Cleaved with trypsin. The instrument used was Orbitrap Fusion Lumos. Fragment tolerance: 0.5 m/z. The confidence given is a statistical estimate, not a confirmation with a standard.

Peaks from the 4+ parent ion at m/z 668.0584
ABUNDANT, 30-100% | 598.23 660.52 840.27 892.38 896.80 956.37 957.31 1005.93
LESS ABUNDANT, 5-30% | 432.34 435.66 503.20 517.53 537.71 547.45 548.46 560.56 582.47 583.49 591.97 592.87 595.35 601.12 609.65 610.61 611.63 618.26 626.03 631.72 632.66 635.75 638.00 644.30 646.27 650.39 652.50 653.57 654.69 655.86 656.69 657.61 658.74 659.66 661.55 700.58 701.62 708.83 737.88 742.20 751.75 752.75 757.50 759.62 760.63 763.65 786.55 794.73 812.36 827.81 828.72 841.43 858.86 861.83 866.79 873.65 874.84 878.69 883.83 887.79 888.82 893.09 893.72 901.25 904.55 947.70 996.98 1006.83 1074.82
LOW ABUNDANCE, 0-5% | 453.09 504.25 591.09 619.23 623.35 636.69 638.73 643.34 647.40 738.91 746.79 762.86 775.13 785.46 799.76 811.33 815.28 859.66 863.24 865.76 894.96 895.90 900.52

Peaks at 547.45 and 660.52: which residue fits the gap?
Observed 113.07, residue mass 113.08, matched to leucine or isoleucine (L/I).

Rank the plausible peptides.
{"KGDDEDPFEFKTDEEQVIDGLDK": 0.99}

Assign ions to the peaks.
y4 = 432.34 | y5 +D = 547.45 | y6 +I = 660.52 | y7 +V = 759.62 | y15^2 = 883.83 | b7 = 757.50 | b8 +F = 904.55 | b9^2 +E = 517.53 | b14^2 = 827.81 | b15^3 +E = 595.35 | b16^2 +Q = 956.37 | b16^3 = 638.00 | y17^2 or b17^2 = 1005.93 | y5 13C = 548.46 | y6 13C = 661.55 | y7 13C = 760.63

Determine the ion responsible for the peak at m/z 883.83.
At m/z 883.83: y15^2, corresponding to the last 15 residues (EFKTDEEQVIDGLDK), charge 2+.

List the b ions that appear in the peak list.
b7, b8, b9, b14, b15 and b16.

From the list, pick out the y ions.
y4, y5, y6, y7 and y15.